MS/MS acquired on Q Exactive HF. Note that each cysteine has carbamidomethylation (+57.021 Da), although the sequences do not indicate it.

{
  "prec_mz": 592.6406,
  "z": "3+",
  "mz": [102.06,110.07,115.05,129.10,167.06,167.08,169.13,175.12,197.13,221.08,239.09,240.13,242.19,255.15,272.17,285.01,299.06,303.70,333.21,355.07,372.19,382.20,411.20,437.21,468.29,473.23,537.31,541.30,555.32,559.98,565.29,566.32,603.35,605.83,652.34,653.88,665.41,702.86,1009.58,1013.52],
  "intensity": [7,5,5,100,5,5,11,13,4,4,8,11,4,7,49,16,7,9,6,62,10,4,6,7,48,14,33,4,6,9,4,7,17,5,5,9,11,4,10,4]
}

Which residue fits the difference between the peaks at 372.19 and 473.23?
Spacing 101.04 -> threonine (T), residue mass 101.05.

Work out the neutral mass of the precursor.
Applying (m/z − 1.00728) × 3 yields 1774.900 Da.

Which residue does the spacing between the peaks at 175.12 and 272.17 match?
The spacing of 97.05 matches proline (P), whose residue mass is 97.05.

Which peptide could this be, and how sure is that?
* GGEKTPVSGSLKS(+79.97)PVPR [very high]

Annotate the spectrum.
102.06: imm E; 115.05: b2; 169.13: internal PV-CO; 175.12: y1; 197.13: internal PV; 242.19: internal LK; 255.15: y2-NH3; 272.17: y2; 333.21: y6-H3PO4^2; 372.19: b4; 382.20: y6^2; 468.29: y4; 473.23: b5; 537.31: y5-H3PO4; 541.30: internal PVSGSL; 559.98: prec-H3PO4^3; 603.35: y12-H3PO4^2; 605.83: b13-H3PO4^2; 652.34: y12^2; 653.88: y13-H3PO4^2; 665.41: y6-H3PO4; 702.86: y13^2; 1009.58: y10-H3PO4; 1013.52: b11

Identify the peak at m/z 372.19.
The signal at m/z 372.19 corresponds to b4, namely the first 4 residues (GGEK), charge 1+.

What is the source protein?
THO complex subunit 2 (THOC2, Q8NI27), residues 1381 to 1397.

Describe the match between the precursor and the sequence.
Against the calculated m/z of 592.6399, the error is +1.2 ppm.

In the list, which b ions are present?
b2, b4, b5 and b11.